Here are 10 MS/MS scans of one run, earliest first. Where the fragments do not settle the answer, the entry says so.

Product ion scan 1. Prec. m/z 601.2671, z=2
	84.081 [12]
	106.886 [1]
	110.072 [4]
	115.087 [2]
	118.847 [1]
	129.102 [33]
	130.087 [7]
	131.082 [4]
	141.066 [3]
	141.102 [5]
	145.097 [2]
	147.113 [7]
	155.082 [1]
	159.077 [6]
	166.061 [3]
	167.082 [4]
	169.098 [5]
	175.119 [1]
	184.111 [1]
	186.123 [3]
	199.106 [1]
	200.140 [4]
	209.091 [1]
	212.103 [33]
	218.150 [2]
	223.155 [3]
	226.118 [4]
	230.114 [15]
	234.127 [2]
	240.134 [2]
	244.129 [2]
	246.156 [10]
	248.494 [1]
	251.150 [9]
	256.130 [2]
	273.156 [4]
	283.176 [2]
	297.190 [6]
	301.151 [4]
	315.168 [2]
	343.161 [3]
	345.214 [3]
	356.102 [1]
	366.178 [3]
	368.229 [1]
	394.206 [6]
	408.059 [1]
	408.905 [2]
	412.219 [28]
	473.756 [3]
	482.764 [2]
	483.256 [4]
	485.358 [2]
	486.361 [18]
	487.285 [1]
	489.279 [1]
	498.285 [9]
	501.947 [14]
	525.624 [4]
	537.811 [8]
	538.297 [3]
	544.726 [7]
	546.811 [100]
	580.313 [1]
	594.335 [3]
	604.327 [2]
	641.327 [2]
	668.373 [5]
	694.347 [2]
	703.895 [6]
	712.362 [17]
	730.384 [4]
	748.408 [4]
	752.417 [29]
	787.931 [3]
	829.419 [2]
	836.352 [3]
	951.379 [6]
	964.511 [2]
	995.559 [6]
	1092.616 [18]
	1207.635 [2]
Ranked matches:
#1 LHDMEASGDAR - 90%
Modified residues: none
Formula: C47H76N16O19S
Order taken from the database: M4-D9
Assignments: 110.07 -> immonium H | 175.12 -> y1 | 223.16 -> a2 | 246.16 -> y2 | 251.15 -> b2 | 366.18 -> b3 | 544.73 -> y10(2+) | 836.35 -> y8 | 951.38 -> y9
Likely interfering peptide: ASAAPAKDPPARTAPGPTK [z=3] - 147.11 -> y1 | 159.08 -> b2 | 230.11 -> b3 | 301.15 -> b4 | 345.21 -> y3 | 712.36 -> b8 | 995.56 -> y10 | 1092.62 -> y11 | 1207.64 -> y12

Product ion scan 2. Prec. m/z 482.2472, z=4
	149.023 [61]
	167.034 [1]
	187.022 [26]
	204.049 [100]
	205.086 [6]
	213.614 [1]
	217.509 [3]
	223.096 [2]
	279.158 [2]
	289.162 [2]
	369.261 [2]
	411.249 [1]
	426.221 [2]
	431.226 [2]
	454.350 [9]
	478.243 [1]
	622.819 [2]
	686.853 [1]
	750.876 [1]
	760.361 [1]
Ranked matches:
#1 DGRTSFRPVEVAGQHGGR - 60%
Assignments: 213.61 -> y4(2+) | 289.16 -> y3 | 426.22 -> y4 | 622.82 -> b11(2+) | 686.85 -> b13(2+) | 750.88 -> b14(2+)

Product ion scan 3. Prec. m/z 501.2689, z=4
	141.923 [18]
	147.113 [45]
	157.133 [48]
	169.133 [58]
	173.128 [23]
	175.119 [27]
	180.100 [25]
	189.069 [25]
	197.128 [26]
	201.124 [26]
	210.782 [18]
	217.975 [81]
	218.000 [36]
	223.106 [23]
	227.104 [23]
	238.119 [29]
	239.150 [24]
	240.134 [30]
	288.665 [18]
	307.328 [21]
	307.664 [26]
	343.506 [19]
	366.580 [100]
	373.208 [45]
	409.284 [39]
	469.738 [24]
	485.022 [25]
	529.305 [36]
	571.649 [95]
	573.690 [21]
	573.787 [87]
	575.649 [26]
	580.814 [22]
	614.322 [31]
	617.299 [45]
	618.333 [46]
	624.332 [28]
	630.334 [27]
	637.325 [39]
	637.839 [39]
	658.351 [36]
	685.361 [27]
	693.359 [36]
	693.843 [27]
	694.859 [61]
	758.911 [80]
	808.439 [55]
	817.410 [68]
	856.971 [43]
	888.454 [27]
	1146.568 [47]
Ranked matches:
#1 MGTPVKVRFQEAEERPK - 99%
Modified residues: none
Formula: C87H144N26O26S
Order taken from the database: V7-E11, E14-P16
Assignments: 147.11 -> y1 | 189.07 -> b2 | 307.66 -> b6(2+) | 529.31 -> y4 | 571.65 -> y14(3+) | 614.32 -> b6 | 624.33 -> y16(3+) | 637.33 -> b11(2+) | 658.35 -> y5 | 694.86 -> y11(2+) | 758.91 -> y12(2+) | 808.44 -> y13(2+) | 856.97 -> y14(2+)

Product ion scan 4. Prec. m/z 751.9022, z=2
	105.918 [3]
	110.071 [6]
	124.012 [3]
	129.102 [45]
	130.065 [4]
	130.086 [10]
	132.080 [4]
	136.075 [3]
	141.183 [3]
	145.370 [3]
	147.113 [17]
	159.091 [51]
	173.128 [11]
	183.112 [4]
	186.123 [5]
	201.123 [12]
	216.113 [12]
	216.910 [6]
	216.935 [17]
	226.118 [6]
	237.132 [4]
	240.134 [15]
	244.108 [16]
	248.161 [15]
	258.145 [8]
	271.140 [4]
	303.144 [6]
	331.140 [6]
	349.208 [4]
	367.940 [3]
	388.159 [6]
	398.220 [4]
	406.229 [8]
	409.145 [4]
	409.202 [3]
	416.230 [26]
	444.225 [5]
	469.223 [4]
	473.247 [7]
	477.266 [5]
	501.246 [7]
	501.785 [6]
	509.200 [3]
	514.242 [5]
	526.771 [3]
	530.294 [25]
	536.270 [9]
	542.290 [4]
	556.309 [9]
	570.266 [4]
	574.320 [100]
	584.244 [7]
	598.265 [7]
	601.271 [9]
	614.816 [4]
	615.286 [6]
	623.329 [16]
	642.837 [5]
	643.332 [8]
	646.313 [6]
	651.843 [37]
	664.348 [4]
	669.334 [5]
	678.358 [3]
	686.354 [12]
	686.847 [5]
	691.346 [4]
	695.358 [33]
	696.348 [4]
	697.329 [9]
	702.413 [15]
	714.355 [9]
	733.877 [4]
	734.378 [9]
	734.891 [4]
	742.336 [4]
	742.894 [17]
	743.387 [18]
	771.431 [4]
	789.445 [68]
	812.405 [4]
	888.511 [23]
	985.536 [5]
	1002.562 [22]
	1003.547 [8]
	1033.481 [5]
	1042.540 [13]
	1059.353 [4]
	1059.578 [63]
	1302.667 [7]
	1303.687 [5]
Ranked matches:
#1 LSGWGNVSKPAGTTK - 99%
Modified residues: none
Formula: C66H107N19O21
Order taken from the database: none
Assignments: 129.10 -> y1-18 | 130.09 -> y1-17 | 147.11 -> y1 | 159.09 -> immonium W | 173.13 -> a2 | 183.11 -> b2-18 | 201.12 -> b2 | 216.11 -> internal-GW-28 | 226.12 -> internal-PAG | 240.13 -> b3-18 | 244.11 -> internal-GW | 248.16 -> y2 | 258.15 -> b3 | 271.14 -> internal-GNV | 331.14 -> internal-SGW | 349.21 -> y3 | 388.16 -> internal-SGWG | 406.23 -> y4 | 416.23 -> a4 | 444.23 -> b4 | 473.25 -> a5 | 477.27 -> y5 | 501.25 -> b5 | 501.79 -> y10(2+) | 530.29 -> y11(2+) | 556.31 -> y6-18 | 574.32 -> y6 | 598.27 -> b6-17 | 614.82 -> y12-17(2+) | 615.29 -> b6 | 623.33 -> y12(2+) | 642.84 -> y13-18(2+) | 643.33 -> y13-17(2+) | 651.84 -> y13(2+) | 686.35 -> y14-18(2+) | 686.85 -> y14-17(2+) | 695.36 -> y14(2+) | 696.35 -> b7-18 | 697.33 -> b7-17 | 702.41 -> y7 | 714.36 -> b7 | 742.89 -> parent-18(2+) | 743.39 -> parent-17(2+) | 771.43 -> y8-18 | 789.45 -> y8 | 888.51 -> y9 | 985.54 -> y10-17 | 1002.56 -> y10 | 1042.54 -> y11-17 | 1059.58 -> y11 | 1302.67 -> y13

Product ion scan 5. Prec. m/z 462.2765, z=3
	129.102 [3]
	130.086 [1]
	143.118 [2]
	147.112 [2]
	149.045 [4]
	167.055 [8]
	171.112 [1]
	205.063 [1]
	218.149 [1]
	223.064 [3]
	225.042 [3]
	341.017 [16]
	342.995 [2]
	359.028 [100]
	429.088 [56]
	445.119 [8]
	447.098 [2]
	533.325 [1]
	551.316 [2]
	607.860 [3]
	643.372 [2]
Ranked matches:
#1 VALEEVERLKAK - 90%
Modified residues: none
Formula: C61H109N17O19
Order taken from the database: E4-K10
Assignments: 129.10 -> y1-18 | 130.09 -> y1-17 | 143.12 -> a2 | 147.11 -> y1 | 171.11 -> b2 | 218.15 -> y2 | 551.32 -> y9(2+) | 607.86 -> y10(2+) | 643.37 -> y11(2+)

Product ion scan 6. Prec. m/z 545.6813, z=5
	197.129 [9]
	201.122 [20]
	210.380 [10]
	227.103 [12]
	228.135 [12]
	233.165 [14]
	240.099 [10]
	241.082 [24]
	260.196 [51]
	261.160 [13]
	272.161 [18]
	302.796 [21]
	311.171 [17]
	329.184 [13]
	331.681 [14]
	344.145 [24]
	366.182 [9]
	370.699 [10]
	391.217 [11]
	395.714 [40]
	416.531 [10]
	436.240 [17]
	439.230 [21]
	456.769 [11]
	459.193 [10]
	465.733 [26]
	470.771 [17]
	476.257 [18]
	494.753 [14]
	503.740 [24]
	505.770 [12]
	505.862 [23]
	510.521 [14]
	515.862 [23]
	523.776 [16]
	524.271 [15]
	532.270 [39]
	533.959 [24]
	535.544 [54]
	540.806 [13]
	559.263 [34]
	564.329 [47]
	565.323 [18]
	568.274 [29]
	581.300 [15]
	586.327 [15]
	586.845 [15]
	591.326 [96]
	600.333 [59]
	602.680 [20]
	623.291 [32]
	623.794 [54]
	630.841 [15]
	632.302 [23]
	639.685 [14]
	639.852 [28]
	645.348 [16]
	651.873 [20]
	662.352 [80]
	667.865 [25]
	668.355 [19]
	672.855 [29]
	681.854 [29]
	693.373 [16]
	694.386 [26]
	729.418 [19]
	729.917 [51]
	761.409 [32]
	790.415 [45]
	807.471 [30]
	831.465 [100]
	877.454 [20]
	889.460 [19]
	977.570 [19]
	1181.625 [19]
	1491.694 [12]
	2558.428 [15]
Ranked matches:
#1 SALVHRYLTGTYVQEESPEGGRFK - 90%
Modified residues: none
Formula: C121H186N34O38
Order taken from the database: S1-L3, V4-L8, T9-T11, G20-K24
Assignments: 272.16 -> b3 | 395.71 -> y7(2+) | 439.23 -> y8(2+) | 470.77 -> b8(2+) | 494.75 -> y9-18(2+) | 540.81 -> b10-18(2+) | 559.26 -> y10-18(2+) | 564.33 -> y5 | 568.27 -> y10(2+) | 591.33 -> b11-18(2+) | 600.33 -> b11(2+) | 623.29 -> y11-18(2+) | 623.79 -> y11-17(2+) | 632.30 -> y11(2+) | 672.86 -> b12-18(2+) | 681.85 -> b12(2+) | 693.37 -> y6 | 790.42 -> y7 | 877.45 -> y8

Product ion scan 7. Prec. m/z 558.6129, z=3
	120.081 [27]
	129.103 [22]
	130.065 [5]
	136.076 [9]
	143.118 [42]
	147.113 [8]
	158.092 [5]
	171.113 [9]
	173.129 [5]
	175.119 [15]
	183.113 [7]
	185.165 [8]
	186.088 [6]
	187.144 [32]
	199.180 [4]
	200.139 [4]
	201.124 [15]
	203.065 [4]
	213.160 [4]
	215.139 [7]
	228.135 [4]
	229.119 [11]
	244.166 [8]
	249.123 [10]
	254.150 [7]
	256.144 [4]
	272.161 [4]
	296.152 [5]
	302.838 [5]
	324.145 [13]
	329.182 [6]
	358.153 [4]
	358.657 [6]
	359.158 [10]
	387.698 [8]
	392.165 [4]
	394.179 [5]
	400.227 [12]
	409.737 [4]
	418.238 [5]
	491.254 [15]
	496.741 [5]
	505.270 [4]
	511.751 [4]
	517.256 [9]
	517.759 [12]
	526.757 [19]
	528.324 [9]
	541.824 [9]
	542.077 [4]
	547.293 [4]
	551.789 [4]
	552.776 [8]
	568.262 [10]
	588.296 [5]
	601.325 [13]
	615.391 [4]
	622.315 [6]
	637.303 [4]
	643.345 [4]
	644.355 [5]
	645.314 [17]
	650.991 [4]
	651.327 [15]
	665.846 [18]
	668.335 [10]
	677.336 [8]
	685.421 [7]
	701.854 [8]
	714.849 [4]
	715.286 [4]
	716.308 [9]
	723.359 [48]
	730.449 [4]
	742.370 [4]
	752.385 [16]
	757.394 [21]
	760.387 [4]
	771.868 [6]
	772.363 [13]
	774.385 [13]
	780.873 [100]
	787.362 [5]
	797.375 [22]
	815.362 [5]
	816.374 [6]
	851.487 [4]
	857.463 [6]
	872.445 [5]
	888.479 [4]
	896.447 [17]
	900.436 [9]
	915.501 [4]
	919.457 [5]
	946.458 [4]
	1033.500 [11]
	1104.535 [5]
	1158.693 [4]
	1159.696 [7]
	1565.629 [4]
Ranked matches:
#1 IDDEVRTAPWNTTR - 99%
Modified residues: none
Formula: C71H112N22O25
Order taken from the database: R6-A8, N11-T13
Assignments: 158.09 -> y1-17 | 175.12 -> y1 | 201.12 -> a2 | 229.12 -> b2 | 387.70 -> y6(2+) | 491.25 -> y4 | 551.79 -> y9(2+) | 601.33 -> y10(2+) | 665.85 -> y11(2+) | 677.34 -> y5 | 714.85 -> y12-17(2+) | 723.36 -> y12(2+) | 771.87 -> y13-18(2+) | 772.36 -> y13-17(2+) | 774.39 -> y6 | 780.87 -> y13(2+) | 872.45 -> a8 | 900.44 -> b8
Likely interfering peptide: GITINAAHVEYSTAAR [z=3] - 171.11 -> b2 | 272.16 -> b3 | 418.24 -> y4 | 505.27 -> y5 | 668.34 -> y6 | 797.38 -> y7 | 896.45 -> y8 | 1033.50 -> y9 | 1104.54 -> y10

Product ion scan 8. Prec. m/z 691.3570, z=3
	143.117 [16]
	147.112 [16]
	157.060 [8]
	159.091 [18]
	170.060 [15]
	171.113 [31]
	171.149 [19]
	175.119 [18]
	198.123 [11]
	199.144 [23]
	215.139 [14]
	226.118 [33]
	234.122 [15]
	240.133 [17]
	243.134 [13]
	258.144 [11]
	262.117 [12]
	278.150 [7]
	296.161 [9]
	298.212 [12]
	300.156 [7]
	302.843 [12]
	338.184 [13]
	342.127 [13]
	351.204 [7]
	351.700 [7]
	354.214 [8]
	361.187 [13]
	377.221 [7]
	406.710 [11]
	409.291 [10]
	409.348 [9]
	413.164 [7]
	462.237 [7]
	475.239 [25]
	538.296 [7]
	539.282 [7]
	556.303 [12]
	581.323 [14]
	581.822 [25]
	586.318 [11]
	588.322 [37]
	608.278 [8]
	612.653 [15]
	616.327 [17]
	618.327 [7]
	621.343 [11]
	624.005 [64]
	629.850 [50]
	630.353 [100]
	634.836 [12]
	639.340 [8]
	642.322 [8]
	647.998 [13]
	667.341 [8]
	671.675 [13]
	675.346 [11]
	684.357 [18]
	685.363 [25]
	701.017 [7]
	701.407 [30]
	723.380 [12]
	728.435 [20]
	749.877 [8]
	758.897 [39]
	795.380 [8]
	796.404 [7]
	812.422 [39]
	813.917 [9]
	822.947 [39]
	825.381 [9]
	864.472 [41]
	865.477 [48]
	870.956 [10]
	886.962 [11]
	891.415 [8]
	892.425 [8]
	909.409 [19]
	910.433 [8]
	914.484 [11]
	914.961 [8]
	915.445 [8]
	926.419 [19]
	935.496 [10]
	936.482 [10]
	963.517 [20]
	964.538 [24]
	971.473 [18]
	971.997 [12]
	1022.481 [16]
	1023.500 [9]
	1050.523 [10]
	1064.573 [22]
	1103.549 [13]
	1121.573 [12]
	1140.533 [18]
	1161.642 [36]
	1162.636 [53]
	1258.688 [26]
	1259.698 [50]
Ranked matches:
#1 SDPQKAVDQPRQLFWEK - 90%
Modified residues: none
Formula: C93H142N26O28
Order taken from the database: S1-D2, V7-D8, Q9-F14, W15-E16
Assignments: 147.11 -> y1 | 159.09 -> immonium W | 258.14 -> y2-18 | 462.24 -> y3 | 616.33 -> y9(2+) | 624.01 -> y15(3+) | 667.34 -> b12-17(2+) | 685.36 -> parent-18(3+) | 723.38 -> y11(2+) | 758.90 -> y12(2+) | 822.95 -> y13(2+) | 886.96 -> y14(2+) | 935.50 -> y15(2+)
Likely interfering peptide: VAEKQQQPPTVYLLHYR [z=3] - 171.11 -> b2 | 175.12 -> y1 | 300.16 -> b3 | 338.18 -> y2 | 475.24 -> y3 | 556.30 -> b5 | 588.32 -> y4 | 701.41 -> y5 | 812.42 -> b7 | 864.47 -> y6 | 1161.64 -> y9 | 1258.69 -> y10

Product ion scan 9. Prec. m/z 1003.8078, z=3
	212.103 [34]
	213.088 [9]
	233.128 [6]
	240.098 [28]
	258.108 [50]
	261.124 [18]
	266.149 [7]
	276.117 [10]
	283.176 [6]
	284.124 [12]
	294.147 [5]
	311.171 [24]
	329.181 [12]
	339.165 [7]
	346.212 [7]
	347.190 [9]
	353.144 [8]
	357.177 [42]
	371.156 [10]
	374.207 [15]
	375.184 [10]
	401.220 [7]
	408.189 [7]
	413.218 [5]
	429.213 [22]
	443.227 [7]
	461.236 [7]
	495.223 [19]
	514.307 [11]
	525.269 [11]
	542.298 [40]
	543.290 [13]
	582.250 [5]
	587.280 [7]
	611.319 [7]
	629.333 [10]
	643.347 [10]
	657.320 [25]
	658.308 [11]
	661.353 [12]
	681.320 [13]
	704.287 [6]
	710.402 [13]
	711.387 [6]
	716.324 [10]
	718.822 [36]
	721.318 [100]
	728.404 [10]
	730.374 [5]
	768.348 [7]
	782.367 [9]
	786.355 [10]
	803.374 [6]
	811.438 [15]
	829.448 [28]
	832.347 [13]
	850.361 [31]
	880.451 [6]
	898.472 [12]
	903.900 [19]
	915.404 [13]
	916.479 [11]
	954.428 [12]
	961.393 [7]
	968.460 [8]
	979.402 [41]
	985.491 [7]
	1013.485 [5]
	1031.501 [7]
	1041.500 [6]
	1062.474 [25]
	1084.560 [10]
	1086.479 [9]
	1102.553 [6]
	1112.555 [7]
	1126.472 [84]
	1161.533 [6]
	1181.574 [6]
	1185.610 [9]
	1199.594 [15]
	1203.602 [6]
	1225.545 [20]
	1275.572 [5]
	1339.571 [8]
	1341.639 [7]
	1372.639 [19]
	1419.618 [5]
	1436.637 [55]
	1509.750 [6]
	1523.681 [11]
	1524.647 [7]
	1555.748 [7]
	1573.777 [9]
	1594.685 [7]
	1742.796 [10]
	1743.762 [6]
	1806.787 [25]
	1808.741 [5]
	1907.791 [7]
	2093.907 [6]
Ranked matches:
#1 STSVPAPYISVTPDASPNVFEEPESNM[+15.9949]K - 99%
Modified residues: oxidation on M27
Formula: C131H201N31O48S
Order taken from the database: S1-S3, P5-I9, S10-V11, P13-D14, P23-E24, M27-K28
Assignments: 212.10 -> internal-PN | 213.09 -> internal-PD | 233.13 -> internal-PY-28 | 258.11 -> b3-18 | 261.12 -> internal-PY | 266.15 -> internal-PAP | 276.12 -> b3 | 284.12 -> internal-PDA | 294.15 -> y2 | 311.17 -> internal-PNV | 347.19 -> a4 | 357.18 -> b4-18 | 371.16 -> internal-PDAS | 374.21 -> internal-PYI | 375.18 -> b4 | 408.19 -> y3 | 429.21 -> internal-PAPY | 461.24 -> internal-PYIS | 495.22 -> y4 | 525.27 -> b6-18 | 542.30 -> internal-PAPYI | 582.25 -> internal-PDASPN | 587.28 -> internal-PNVFE | 629.33 -> internal-PAPYIS | 657.32 -> y6-64 | 661.35 -> internal-PYISVT | 704.29 -> y6-17 | 716.32 -> internal-PNVFEE | 718.82 -> y12(2+) | 721.32 -> y6 | 832.35 -> y7-18 | 850.36 -> y7 | 898.47 -> b9-18 | 903.90 -> y16(2+) | 915.40 -> y8-64 | 916.48 -> b9 | 954.43 -> y17(2+) | 961.39 -> y8-18 | 979.40 -> y8 | 985.49 -> b10-18 | 1062.47 -> y9-64 | 1084.56 -> b11-18 | 1126.47 -> y9 | 1185.61 -> b12-18 | 1203.60 -> b12 | 1225.55 -> y10 | 1339.57 -> y11 | 1372.64 -> y12-64 | 1419.62 -> y12-17 | 1436.64 -> y12 | 1523.68 -> y13 | 1555.75 -> b16-18 | 1573.78 -> b16 | 1594.69 -> y14 | 1742.80 -> y16-64 | 1806.79 -> y16 | 2093.91 -> y19

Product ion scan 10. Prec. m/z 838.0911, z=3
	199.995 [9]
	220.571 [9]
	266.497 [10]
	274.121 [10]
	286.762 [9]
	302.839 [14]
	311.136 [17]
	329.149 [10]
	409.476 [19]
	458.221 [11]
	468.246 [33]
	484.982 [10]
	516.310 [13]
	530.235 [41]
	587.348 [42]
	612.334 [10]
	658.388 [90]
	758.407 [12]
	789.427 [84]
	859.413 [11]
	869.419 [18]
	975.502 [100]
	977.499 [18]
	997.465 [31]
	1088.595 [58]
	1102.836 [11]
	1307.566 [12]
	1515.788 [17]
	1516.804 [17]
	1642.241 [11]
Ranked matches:
#1 WSGAQPLEQPSGSVLWMAAEVIR - 90%
Modified residues: none
Formula: C113H174N30O33S
Order taken from the database: W1-S2, G3-Q5, P6-E8, P10-V14, E20-R23
Assignments: 274.12 -> b2 | 468.25 -> internal-QPLE | 516.31 -> y4 | 530.24 -> b5 | 587.35 -> y5 | 658.39 -> y6 | 758.41 -> y14(2+) | 789.43 -> y7 | 869.42 -> b8 | 975.50 -> y8 | 997.47 -> b9 | 1088.60 -> y9 | 1515.79 -> y14 | 1516.80 -> y14 isotope

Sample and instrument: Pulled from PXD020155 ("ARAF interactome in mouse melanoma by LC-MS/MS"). Sample: Mus musculus. The study asks which proteins bind ARAF in NRAS-mutated mouse melanoma cells. Endogenous ARAF was immunoprecipitated from ARAF-only cells (BRAF and CRAF double knockout, 5 replicates) and from control cells with shRNA knockdown of ARAF (4 replicates). The immune complexes were compared by label-free quantitative LC-MS/MS. Protease: trypsin. Mass spectrometer: Q Exactive HF-X. Fragmentation method: HCD.